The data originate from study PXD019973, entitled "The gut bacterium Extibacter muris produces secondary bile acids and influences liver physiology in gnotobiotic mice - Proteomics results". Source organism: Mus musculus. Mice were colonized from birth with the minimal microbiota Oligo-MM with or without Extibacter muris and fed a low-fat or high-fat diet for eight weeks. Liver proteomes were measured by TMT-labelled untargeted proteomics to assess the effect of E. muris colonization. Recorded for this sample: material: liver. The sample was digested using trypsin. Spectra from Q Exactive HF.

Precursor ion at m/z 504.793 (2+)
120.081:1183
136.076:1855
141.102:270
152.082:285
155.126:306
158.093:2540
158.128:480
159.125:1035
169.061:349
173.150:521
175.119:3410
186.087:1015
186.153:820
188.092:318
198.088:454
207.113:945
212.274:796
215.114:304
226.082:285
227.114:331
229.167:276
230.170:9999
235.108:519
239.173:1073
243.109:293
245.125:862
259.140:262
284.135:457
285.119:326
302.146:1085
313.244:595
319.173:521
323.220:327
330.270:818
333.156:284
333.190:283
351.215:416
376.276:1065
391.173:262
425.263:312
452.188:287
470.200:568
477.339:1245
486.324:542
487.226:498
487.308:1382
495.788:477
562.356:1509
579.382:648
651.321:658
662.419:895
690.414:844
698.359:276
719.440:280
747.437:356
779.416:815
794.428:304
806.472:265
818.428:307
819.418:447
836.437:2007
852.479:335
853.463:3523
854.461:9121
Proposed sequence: (+229.16)-KFGQGSR
Reliability: 0.30
Alternative assignments: K(+229.16)FGQGSR (0.25)
Too few site-determining ions to place the modification firmly.
Precursor neutral mass: 1007.571 Da
Peak assignments (top candidate): y(1) (175.119) | y(3) (319.173) | y(6) (651.321) | b(3) (562.356) | b(4) (690.414) | b(5) (747.437) | y(1)-NH3 (158.093) | y(2)-NH3 (245.125) | y(3)-NH3 (302.146) | y(4)-H2O^2 (215.114) | y(5)-NH3 (487.226) | a(1) (330.270) | a(2) (477.339) | a(4) (662.419) | a(5) (719.440) | precursor-H2O^2 (495.788) | int GQG (243.109) | int FGQ (333.156) | Imm-F (120.081) | whole tag (230.170)